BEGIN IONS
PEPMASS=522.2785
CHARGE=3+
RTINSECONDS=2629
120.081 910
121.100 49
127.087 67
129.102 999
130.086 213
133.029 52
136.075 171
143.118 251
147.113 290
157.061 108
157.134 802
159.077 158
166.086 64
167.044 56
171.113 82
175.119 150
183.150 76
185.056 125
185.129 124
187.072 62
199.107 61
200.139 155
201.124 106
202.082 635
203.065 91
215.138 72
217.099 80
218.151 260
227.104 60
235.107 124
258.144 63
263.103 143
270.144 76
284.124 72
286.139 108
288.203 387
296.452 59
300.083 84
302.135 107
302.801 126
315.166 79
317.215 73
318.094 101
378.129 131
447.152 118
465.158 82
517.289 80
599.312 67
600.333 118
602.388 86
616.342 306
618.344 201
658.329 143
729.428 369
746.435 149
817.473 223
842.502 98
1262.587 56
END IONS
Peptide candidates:
* ALFDDSVAKTEAVAK [high, 99%]
Molecular formula: C69H113N17O24
Precursor error: -0.5 ppm
Backbone bonds with an ion: 8 of 14
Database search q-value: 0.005
Observed mass: 1563.814 Da
Assigned peaks:
m/z 147.113: y1+ +K
m/z 218.151: y2+ +A
m/z 317.215: y3+ +V
m/z 517.289: y5+ +EA
m/z 618.344: y6+ +T
m/z 746.435: y7+ +K
m/z 817.473: y8+ +A
m/z 185.129: b2+ +AL
m/z 129.102: y1-H2O+
m/z 130.086: y1-NH3+
m/z 200.139: y2-H2O+
m/z 201.124: y2-NH3+
m/z 600.333: y6-H2O+
m/z 729.428: y7-NH3+
m/z 157.134: a2+
m/z 258.144: internal-SVA
m/z 284.124: internal-DSV-H2O
m/z 300.083: internal-DDS-H2O
m/z 302.135: internal-DSV
m/z 318.094: internal-DDS
m/z 378.129: internal-FDD
m/z 465.158: internal-FDDS
m/z 120.081: imm F

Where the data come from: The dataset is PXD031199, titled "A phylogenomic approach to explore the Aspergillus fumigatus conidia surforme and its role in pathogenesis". Digest: trypsin. Instrument | Q Exactive HF.